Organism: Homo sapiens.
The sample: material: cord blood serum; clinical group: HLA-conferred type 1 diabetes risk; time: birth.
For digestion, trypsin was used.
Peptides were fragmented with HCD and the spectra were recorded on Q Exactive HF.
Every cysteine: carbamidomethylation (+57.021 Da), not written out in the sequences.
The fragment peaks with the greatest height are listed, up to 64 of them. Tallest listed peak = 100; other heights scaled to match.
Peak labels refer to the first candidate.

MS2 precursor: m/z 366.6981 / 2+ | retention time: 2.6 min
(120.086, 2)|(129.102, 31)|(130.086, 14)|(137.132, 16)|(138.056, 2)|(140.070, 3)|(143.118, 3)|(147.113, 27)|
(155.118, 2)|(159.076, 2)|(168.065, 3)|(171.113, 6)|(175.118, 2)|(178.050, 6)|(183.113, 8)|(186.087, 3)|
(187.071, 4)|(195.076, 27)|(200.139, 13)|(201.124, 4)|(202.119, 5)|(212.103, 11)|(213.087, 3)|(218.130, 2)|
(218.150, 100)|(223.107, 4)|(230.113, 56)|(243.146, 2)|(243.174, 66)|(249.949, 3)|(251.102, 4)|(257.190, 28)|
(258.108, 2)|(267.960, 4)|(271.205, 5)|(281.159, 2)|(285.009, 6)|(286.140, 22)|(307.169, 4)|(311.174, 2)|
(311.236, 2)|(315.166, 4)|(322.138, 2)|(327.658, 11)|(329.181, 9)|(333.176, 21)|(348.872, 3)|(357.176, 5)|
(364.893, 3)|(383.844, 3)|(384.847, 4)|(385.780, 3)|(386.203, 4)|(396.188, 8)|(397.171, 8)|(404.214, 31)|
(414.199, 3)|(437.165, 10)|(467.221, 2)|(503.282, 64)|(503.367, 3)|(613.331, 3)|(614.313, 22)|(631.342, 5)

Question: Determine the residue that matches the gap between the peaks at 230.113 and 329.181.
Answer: The two peaks differ by 99.068; this matches valine (V), residue mass 99.068.

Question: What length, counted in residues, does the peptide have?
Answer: Number of residues: 7.

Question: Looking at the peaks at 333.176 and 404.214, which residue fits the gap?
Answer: The spacing of 71.038 matches alanine (A), whose residue mass is 71.037.

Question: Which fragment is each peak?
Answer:
y1-H2O: 129.102
y1-NH3: 130.086
VA-CO internal: 143.118
y1: 147.113
AD-CO internal: 159.076
VA internal: 171.113
AD internal: 187.071
y2-H2O: 200.139
y2-NH3: 201.124
a2: 202.119
b2-H2O: 212.103
b2-NH3: 213.087
y2: 218.150
b2: 230.113
ADA internal: 258.108
VAD internal: 286.140
y6-H2O^2: 307.169
b3-H2O: 311.174
y3-H2O: 315.166
b3: 329.181
y3: 333.176
VADA internal: 357.176
y4-H2O: 386.203
y4: 404.214
QVAD internal: 414.199
y5: 503.282
y6-H2O: 613.331
y6-NH3: 614.313
y6: 631.342

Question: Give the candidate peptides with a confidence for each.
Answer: TQVADAK (99%)

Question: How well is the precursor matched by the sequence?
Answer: The mass error is +0.4 ppm, as the calculated m/z is 366.6980.